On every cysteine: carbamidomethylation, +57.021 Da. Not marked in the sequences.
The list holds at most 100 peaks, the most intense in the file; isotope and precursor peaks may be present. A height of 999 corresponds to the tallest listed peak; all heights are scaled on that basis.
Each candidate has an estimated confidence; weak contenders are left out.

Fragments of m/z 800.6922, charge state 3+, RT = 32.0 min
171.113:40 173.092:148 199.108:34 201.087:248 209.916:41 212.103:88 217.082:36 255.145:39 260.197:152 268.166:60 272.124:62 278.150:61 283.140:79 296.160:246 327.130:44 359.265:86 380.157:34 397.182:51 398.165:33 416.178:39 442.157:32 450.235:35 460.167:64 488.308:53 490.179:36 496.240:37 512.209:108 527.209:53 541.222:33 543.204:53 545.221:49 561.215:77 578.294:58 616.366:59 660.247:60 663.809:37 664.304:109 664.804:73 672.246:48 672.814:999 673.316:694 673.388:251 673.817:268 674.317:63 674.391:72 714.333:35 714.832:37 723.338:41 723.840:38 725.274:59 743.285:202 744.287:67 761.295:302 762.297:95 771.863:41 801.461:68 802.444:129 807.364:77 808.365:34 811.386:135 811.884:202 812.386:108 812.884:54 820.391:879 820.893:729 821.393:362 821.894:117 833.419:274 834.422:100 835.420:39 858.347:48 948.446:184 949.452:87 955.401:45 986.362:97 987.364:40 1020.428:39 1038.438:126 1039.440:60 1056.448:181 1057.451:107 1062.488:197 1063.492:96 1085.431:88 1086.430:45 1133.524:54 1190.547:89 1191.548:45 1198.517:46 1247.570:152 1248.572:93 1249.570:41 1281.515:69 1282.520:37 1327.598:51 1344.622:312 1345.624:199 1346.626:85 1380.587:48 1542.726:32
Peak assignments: 260.197 is y2+ +IK | 359.265 is y3+ +V | 488.308 is y4+ +E | 616.366 is y6+ +GA | 673.388 is y7+ +G | 833.419 is y8+ +C | 948.446 is y9+ +D | 1062.488 is y10+ +N | 1133.524 is y11+ +A | 1190.547 is y12+ +G | 1247.570 is y13+ +G | 1344.622 is y14+ +P | 672.814 is y14++ | 723.338 is y15++ +T | 1542.726 is y16+ +P | 771.863 is y16++ | 820.391 is y17++ +P | 201.087 is b2+ +AE | 272.124 is b3+ +A | 416.178 is b5+ +GS | 545.221 is b6+ +E | 660.247 is b7+ +D | 761.295 is b8+ +T | 858.347 is b9+ +P | 955.401 is b10+ +P | 1056.448 is b11+ +T | 1327.598 is y14-NH3+ | 663.809 is y14-H2O++ | 664.304 is y14-NH3++ | 714.333 is y15-H2O++ | 811.386 is y17-H2O++ | 811.884 is y17-NH3++ | 398.165 is b5-H2O+ | 527.209 is b6-H2O+ | 743.285 is b8-H2O+ | 1038.438 is b11-H2O+ | 173.092 is a2+ | 171.113 is internal TP-CO | 199.108 is internal TP | 212.103 is internal PGG | 217.082 is internal SE | 278.150 is internal TPP-H2O | 283.140 is internal PGGA | 296.160 is internal TPP | 397.182 is internal PGGAN | 450.235 is internal PPTPG | 512.209 is internal PGGAND | 664.804 is y14-NH3++ isotope | 673.316 is y14++ isotope | 673.817 is y14++ 2nd isotope | 674.317 is y14++ 3rd isotope | 674.391 is y7+ isotope | 714.832 is y15-H2O++ isotope | 723.840 is y15++ isotope | 744.287 is b8-H2O+ isotope | 762.297 is b8+ isotope | 812.386 is y17-NH3++ isotope | 812.884 is y17-NH3++ 2nd isotope | 820.893 is y17++ isotope | 821.393 is y17++ 2nd isotope | 821.894 is y17++ 3rd isotope | 834.422 is y8+ isotope | 835.420 is y8+ 2nd isotope | 949.452 is y9+ isotope | 1039.440 is b11-H2O+ isotope | 1057.451 is b11+ isotope | 1063.492 is y10+ isotope | 1191.548 is y12+ isotope | 1248.572 is y13+ isotope | 1249.570 is y13+ 2nd isotope | 1345.624 is y14+ isotope | 1346.626 is y14+ 2nd isotope
Plausible peptides:
1. AEAGSEDTPPTPGGANDCGGAEVIK: 99%
Mods: only the fixed ones | Chemical formula: C97H154N28O41S | Calculated mass: 2399.0547 Da | Precursor mass error: +0.0 ppm | Backbone bonds with an ion: 20 of 24 | Source protein: General secretion pathway protein G (hofG, P73704) | Residues: 144-168 | Precursor neutral mass: 2399.055 Da

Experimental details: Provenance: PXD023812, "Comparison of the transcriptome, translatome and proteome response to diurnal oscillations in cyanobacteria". Taxonomy: Synechocystis sp. PCC 6803 substr. GT-I. Recorded for this sample: strain: PCC 6803 substrain GT-I; material: cells; medium: BG-11; setting: turbidostat photobioreactor, artificial day-night light regime, 7% CO2. The protease used was trypsin. Fragment spectra were generated by HCD and measured on Q Exactive HF.